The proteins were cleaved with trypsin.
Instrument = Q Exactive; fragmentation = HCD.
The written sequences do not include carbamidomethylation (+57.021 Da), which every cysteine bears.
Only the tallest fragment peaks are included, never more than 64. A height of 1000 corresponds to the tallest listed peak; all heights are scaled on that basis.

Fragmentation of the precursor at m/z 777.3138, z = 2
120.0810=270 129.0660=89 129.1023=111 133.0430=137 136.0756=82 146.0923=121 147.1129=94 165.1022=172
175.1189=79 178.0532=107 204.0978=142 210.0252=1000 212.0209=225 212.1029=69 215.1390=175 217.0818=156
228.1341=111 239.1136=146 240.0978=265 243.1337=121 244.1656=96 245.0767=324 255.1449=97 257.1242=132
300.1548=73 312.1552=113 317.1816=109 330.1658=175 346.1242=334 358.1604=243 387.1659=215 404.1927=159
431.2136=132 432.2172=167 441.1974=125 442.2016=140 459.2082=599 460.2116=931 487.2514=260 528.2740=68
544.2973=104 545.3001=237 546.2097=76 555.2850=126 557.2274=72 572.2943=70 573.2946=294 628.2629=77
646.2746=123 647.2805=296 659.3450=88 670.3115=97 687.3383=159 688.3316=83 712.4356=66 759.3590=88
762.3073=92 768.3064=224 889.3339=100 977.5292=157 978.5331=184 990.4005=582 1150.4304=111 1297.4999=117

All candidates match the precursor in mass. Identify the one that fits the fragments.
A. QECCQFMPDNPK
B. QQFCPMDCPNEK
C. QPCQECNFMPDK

Final answer: B, QQFCPMDCPNEK. Matched b and y ions per candidate: 2 for A, 9 for B and 1 for C.

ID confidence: secure
Labelled peaks: 147.1129 -> y1, 487.2514 -> y4, 647.2805 -> y5, 762.3073 -> y6, 990.4005 -> y8, 1150.4304 -> y9, 1297.4999 -> y10, 257.1242 -> b2, 404.1927 -> b3, 129.1023 -> y1-H2O, 239.1136 -> b2-H2O, 240.0978 -> b2-NH3, 387.1659 -> b3-NH3, 546.2097 -> b4-H2O, 889.3339 -> b7-H2O, 768.3064 -> p-H2O²⁺, 120.0810 -> F immonium, 133.0430 -> C(cam) immonium